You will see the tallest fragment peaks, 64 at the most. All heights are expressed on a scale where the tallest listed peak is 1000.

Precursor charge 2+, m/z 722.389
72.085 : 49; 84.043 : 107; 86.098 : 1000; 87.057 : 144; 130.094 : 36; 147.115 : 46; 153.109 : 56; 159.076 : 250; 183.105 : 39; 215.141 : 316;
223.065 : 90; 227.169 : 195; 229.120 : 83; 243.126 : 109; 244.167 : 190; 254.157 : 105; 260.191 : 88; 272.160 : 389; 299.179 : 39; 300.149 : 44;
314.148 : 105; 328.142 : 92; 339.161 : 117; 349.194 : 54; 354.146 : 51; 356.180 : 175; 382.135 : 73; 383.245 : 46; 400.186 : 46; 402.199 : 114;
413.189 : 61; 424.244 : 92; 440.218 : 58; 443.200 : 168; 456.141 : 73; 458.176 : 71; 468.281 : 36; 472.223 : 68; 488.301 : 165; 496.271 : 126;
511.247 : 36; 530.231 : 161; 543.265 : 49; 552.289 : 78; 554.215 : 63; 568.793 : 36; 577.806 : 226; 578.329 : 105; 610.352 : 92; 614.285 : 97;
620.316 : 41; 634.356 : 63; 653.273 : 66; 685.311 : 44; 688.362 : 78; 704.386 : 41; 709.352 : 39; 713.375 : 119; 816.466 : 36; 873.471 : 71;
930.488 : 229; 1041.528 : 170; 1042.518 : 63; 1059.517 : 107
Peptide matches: {"TGLLEGGGAAEVELK": 0.99}
Modifications: none; Monoisotopic mass: 1442.7617 Da; Share of listed intensity explained: 52%; Bonds covered: 10 of 14; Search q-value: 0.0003; From protein: Pyruvate kinase (LOC552007, A0A7M7LRZ9); Position in protein: 164-178; Residues the ladder does not order: T1-G2, G8-A9, A10-E11, V12-E13
Peaks accounted for:
mz,ion
84.043,imm. E-H2O
86.098,imm. L/I
147.115,y1+
159.076,b2+
229.120,internal EV
244.167,a3+
254.157,b3-H2O+
260.191,y2+
272.160,b3+
300.149,internal LEG
488.301,y4+
496.271,b5-H2O+
577.806,y12-H2O++
634.356,y13-H2O++
688.362,y6+
713.375,precursor-H2O++
816.466,y8+
873.471,y9+
930.488,y10+
1041.528,y11-H2O+
1042.518,y11-NH3+
1059.517,y11+

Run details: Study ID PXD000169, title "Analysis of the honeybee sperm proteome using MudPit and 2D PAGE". The sample was prepared from Apis mellifera. Semen from mature males pooled, sperm pelleted by repeated centrifugation in Hayes solution; trypsin digestion; MudPIT: strong cation exchange then C18 reverse-phase HPLC on Agilent QTOF; 2D PAGE spots on C18 with Agilent ion trap. Experimental condition: material: sperm; time: adult male, 2-3 weeks after emergence; method: MudPIT, strong cation exchange then C18, Agilent QTOF. Digestion: trypsin.